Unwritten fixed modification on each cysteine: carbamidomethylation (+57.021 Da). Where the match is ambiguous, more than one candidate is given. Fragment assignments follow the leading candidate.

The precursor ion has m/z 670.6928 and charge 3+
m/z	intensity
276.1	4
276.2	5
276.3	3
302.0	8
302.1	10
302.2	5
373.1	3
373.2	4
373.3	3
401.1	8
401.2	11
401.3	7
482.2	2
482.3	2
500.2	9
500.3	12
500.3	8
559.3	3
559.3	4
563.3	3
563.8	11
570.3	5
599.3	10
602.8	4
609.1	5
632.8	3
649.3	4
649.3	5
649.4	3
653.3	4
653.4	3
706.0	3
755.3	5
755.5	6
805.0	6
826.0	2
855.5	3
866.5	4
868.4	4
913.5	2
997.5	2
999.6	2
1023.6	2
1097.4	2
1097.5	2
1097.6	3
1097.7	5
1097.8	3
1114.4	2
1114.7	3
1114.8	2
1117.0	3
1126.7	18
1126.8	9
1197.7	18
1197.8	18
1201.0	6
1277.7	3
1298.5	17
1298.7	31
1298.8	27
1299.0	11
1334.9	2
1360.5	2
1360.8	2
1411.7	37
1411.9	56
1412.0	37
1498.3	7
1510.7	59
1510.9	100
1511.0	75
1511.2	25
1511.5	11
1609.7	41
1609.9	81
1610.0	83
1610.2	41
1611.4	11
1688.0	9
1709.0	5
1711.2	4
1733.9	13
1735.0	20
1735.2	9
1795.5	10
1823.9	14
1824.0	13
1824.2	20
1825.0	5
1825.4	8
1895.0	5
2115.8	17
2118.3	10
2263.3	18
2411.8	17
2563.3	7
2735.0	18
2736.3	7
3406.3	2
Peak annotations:
ion	m/z
y(2) +TR	276.2
y(5) +PGE	559.3
y(8) +PQ(deam)K	913.5
y(10) +GR	1126.7
y(10)(2+)	563.8
y(11) +A	1197.7
y(12) +T	1298.7
y(13) +I	1411.9
y(14) +V	1510.9
y(15) +V	1610.0
y(16) +V	1709.0
y(17) +D	1824.2
y(17)(3+)	609.1
y(18) +A	1895.0
y(18)(3+)	632.8
b(3) +DAD	302.1
b(4) +V	401.2
b(5) +V	500.3
b(11)	1097.7
b(17)	1735.0
b(17)(2+)	868.4
b(5)-H2O	482.3
b(9)-H2O	866.5
b(13)-H2O(2+)	653.3
a(4)	373.2
b(6) or y(11)(2+)	599.3
y(17) 13C	1825.0
Best candidate: DADVVVITAGRPQ(deam)KPGETR
Posterior probability: 95%
Could also be: none close
Modifications: deamidation on Q13; Precursor error: +1.2 ppm; From protein: L-lactate dehydrogenase (ldh, P62054); Protein positions: 74-92

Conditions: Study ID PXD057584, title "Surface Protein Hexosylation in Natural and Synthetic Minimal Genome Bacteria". Organisms in this study: Mycoplasmoides genitalium G37 and Mycoplasma mycoides subsp. capri str. GM12. Sample details: strain: JCVI-Syn3A; material: membrane-enriched cell fraction; genotype: synthetic minimal genome; medium: SP4 medium with 3 mg/mL maltose; time: stationary phase; extract: trypsin/Lys-C digest, C18 cleanup. The sample was digested using trypsin. Spectrometer: LTQ Orbitrap Velos Pro. MS2 resolution: low (0.5 m/z tolerance).